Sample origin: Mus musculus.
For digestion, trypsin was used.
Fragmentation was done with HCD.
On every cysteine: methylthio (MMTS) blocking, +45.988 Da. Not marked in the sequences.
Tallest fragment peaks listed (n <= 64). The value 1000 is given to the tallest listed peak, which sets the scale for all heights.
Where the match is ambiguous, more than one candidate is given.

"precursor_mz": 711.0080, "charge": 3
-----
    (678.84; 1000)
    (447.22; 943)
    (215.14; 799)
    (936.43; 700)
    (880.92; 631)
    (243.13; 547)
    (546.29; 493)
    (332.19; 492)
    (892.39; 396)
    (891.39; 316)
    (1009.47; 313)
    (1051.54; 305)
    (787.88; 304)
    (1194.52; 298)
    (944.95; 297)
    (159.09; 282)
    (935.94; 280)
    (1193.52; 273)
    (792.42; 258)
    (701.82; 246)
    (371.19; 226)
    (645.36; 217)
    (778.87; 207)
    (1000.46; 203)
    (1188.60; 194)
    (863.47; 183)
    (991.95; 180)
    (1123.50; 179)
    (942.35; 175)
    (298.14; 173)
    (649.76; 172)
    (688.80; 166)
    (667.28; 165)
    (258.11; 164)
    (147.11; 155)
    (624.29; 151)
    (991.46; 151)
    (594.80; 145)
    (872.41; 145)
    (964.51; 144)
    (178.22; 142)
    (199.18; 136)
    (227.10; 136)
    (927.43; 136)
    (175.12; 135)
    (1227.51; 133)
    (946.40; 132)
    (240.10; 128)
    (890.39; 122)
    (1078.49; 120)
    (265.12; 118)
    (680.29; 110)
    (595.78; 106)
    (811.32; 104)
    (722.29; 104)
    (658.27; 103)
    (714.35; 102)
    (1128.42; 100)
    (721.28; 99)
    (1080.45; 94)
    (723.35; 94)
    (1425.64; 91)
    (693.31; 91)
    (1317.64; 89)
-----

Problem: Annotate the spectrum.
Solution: 147.11: y1 +K | 332.19: y3 +GQ | 447.22: y4 +N[+0.9840] | 546.29: y5 +V | 645.36: y6 +V | 792.42: y7 +F | 863.47: y8 +A | 964.51: y9 +T | 1051.54: y10 +S | 1188.60: y11 +H | 594.80: y11^2+ | 1317.64: y12 +E | 723.35: y13^2+ +Q | 787.88: y14^2+ +E | 880.92: y15^2+ +W | 944.95: y16^2+ +Q | 1009.47: y17^2+ +E | 243.13: b2 +IE | 371.19: b3 +Q | 714.35: y13-H2O^2+ | 778.87: y14-H2O^2+ | 872.41: y15-NH3^2+ | 935.94: y16-H2O^2+ | 936.43: y16-NH3^2+ | 1000.46: y17-H2O^2+ | 215.14: a2 | 240.10: int EQ-H2O | 258.11: int EQ | 159.09: imm. W

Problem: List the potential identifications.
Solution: IEQWEQEHSTAFVVN[+0.9840]GQK
How sure: 0.99
Next best: none

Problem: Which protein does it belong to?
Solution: Protein regulator of cytokinesis 1 (Prc1, Q99K43), residues 410 to 427.

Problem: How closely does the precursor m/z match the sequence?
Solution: m/z calculated: 711.0079. Resulting error: +0.2 ppm.

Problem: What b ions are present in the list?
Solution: b2 and b3.